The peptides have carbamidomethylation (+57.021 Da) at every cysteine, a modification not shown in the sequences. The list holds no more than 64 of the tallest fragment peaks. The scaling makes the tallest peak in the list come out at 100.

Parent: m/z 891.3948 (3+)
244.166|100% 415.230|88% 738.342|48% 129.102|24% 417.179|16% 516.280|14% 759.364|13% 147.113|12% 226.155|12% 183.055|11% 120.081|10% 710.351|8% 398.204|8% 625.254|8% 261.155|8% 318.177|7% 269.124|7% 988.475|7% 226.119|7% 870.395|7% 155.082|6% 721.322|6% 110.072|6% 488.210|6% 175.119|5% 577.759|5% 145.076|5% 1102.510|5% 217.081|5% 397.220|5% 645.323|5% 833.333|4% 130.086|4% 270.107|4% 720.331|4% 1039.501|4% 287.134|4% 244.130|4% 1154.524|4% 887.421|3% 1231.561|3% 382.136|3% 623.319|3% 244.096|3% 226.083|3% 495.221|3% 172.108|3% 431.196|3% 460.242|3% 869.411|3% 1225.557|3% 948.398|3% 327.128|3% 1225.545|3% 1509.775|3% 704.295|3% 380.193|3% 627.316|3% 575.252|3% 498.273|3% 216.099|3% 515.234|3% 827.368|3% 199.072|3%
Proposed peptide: DKEDHLPGFDASEENTQNETPGNK
Match confidence: very high, 99%
Modified residues: none; Monoisotopic mass: 2671.1634 Da; Mass error: -0.3 ppm; Intensity explained: 67%; Cleavages seen: 17 of 23; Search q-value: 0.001; Observed mass: 2671.163 Da
Peak labels: 110.07 = immonium H, 120.08 = immonium F, 129.10 = y1-H2O, 130.09 = y1-NH3, 147.11 = y1, 155.08 = int. PG, 199.07 = int. SE-H2O, 216.10 = int. NT, 217.08 = int. SE, 226.12 = b2-H2O, 244.13 = b2, 261.16 = y2, 269.12 = int. PGN, 318.18 = y3, 382.14 = int. EDH, 397.22 = y4-H2O, 398.20 = y4-NH3, 415.23 = y4, 417.18 = int. PGFD, 495.22 = int. EDHL, 498.27 = y5-H2O, 516.28 = y5, 577.76 = b10++, 625.25 = b5, 627.32 = y6-H2O, 645.32 = y6, 710.35 = a6, 720.33 = b6-H2O, 721.32 = b13++, 738.34 = b6, 759.36 = y7, 869.41 = y8-H2O, 870.40 = y8-NH3, 887.42 = y8, 948.40 = b17-H2O++, 988.48 = y9, 1039.50 = b9, 1102.51 = y10, 1154.52 = b10, 1225.55 = b11, 1231.56 = y11

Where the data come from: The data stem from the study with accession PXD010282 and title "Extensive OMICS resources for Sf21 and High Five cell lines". Organisms in this study: Spodoptera frugiperda and Trichoplusia ni. Conditions of this sample: strain: Sf21; material: cells; extract: tryptic peptides, high pH reversed-phase prefractionated; method: MaxQuant Andromeda peak list, HCD FTMS. enzyme=trypsin. Where isotope peaks gave a fragment's charge, it was converted to its singly charged m/z.